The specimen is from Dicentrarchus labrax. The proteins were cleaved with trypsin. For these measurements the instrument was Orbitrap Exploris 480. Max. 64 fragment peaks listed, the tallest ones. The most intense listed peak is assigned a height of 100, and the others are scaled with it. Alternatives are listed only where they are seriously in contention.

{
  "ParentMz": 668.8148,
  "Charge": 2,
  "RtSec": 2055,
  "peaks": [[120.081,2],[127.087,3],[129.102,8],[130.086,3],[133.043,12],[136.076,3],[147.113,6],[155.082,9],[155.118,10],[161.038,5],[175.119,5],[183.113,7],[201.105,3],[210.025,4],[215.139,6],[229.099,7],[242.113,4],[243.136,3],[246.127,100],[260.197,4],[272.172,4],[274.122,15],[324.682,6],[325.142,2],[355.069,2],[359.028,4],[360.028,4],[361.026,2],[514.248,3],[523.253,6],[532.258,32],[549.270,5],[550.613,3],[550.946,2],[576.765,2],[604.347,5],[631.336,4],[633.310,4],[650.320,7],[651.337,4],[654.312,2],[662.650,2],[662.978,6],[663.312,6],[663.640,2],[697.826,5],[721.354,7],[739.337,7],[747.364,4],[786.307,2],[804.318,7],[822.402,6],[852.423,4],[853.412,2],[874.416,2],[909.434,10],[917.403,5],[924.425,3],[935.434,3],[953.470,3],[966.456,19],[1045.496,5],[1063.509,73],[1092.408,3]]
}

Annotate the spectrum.
246.127 a2, 1063.509 y10, 532.258 y10^2, 966.456 y9, 274.122 b2, 133.043 a1, 909.434 y8, 155.082 internal PG, 129.102 y1-H2O, 650.320 y5, 721.354 y6, 147.113 y1, 822.402 y7, 523.253 y10-H2O^2, 1045.496 y10-H2O, 549.270 y4, 260.197 y2, 242.113 internal PGS, 130.086 y1-NH3, 127.087 internal PG-CO

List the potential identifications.
C(cam)LPGSTATC(cam)ELK [almost certain]

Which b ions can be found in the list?
b2.

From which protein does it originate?
UPAR/Ly6 domain-containing protein (A0A8C4ERB7), residues 24 to 35 (shared; other genes: 1).

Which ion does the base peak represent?
Peak at m/z 246.127, assigned a2: the first 2 residues (CL), charge 1+, minus CO.

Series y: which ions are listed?
y1, y2, y4, y5, y6, y7, y8, y9 and y10.